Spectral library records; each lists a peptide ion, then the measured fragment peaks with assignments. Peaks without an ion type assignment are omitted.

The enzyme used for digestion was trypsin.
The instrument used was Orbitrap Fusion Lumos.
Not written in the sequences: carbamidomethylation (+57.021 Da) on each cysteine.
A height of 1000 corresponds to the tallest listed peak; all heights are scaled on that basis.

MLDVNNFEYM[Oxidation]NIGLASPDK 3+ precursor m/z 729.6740
200.1397   37 int NI-CO
213.0874   24 int PD
217.1373   249 a2
228.1347   23 int NI
229.0936   33 int NN
245.1321   86 b2
262.0861   62 int M[Oxidation]N
262.1403   45 y2
300.1196   23 int SPD
311.1067   39 int YM[Oxidation]
329.1826   28 int GLAS
341.1827   50 y3-H2O
359.1932   407 y3
360.1595   179 b3
376.1625   26 int NNF
425.1497   59 int YM[Oxidation]N
428.2146   25 y4-H2O
431.2331   51 a4
443.1895   20 int DVNN
446.2254   229 y4
459.2281   52 b4
499.2517   24 y5-H2O
505.2052   31 int NNFE
517.2626   153 y5
573.2709   38 b5
630.3469   88 y6
669.3575   35 y7-H2O
670.2875   56 b6-NH3
687.3139   81 b6
687.3681   1000 y7
800.4520   90 y8
817.3560   47 b7-NH3
834.3824   57 b7
897.4690   22 y9-NH3
914.4950   189 y9
963.4247   94 b8
997.5317   31 y10-CH4SO
1061.5305   66 y10
1109.4629   28 b9-NH3
1126.4868   49 b9
1160.5950   39 y11-CH4SO
1224.5930   73 y11
1273.5228   22 b10
1353.6345   35 y12
Match confidence: 0.99

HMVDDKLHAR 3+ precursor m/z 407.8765
175.1192   502 y1
192.1117   290 y3++
246.1562   398 y2
269.1077   442 b2
312.7014   162 y5++
350.1646   110 b3-H2O
366.1905   163 y3-NH3
368.1763   154 b3
370.2159   201 y6++
383.2160   1000 y3
483.2037   225 b4
496.3000   549 y4
598.2314   215 b5
739.4221   182 y6
854.4507   174 y7
Match confidence: 0.99

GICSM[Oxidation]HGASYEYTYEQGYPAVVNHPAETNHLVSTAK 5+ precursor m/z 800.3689
237.1237   119 int YT-CO
240.0983   70 int EQ-H2O
258.1089   42 int EQ
265.1187   140 int YT
268.1661   41 int PAV
293.1137   124 int YE
349.1513   72 int QGY
394.1617   56 int EYT
406.2302   63 y4
421.1725   39 int YEQ
478.1946   41 int YEQG
505.2993   38 y5
596.2343   33 b11-H2O++
605.2381   80 b11++
618.3375   58 int PAVVNH
629.0038   553 y18+++
634.3376   69 y12++
634.8385   92 y12++ M+1
683.3574   32 y19+++
702.3651   47 y20+++
728.2889   87 b13-H2O++
728.7900   87 b13-H2O++ M+1
737.2940   89 b13++
759.8878   68 y14++
809.4227   126 y15++
830.3313   60 b8
858.9562   119 y16++
894.4754   111 y17++
917.3618   41 b9
934.4919   53 y18-NH3++
943.0019   1000 y18++
975.8907   29 b17++
976.3860   41 b17++ M+1
1024.5320   60 y19++
1053.0444   224 y20++
1080.4246   49 b10
1108.5642   63 y21-NH3++
1117.0747   64 y21++
1181.5928   53 y22++
1209.4685   162 b11
1267.6667   151 y12
1372.5309   69 b12
1455.5682   61 b13-H2O
1473.5825   71 b13
Match confidence: 0.98

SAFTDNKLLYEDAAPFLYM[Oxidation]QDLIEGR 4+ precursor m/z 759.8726
159.0765   255 b2
217.1341   396 int PF-CO
232.1411   386 y2
245.1291   605 int PF
306.1456   168 b3
358.2136   359 int PFL
361.1841   585 y3
408.1413   222 int YED
474.2683   575 y4
489.2416   175 y8++
570.7729   198 y9++
587.3527   606 y5
699.3350   249 b12++
699.8365   251 b12++ M+1
702.3798   675 y6
717.3752   226 y12-CH4SO++
725.8481   150 b13-H2O++
734.8525   138 b13++
749.3757   974 y12++
749.8773   1000 y12++ M+1
764.3591   149 b7
784.8940   138 y13++
813.4130   157 y7-NH3
830.4387   944 y7
877.4437   427 b8
913.4749   228 y8-CH4SO
977.4751   535 y8
990.5278   552 b9
1076.5398   332 y9-CH4SO
1140.5377   683 y9
1153.5905   195 b10
1253.6221   225 y10
1497.7435   274 y12
1539.7360   265 b14
Match confidence: 0.99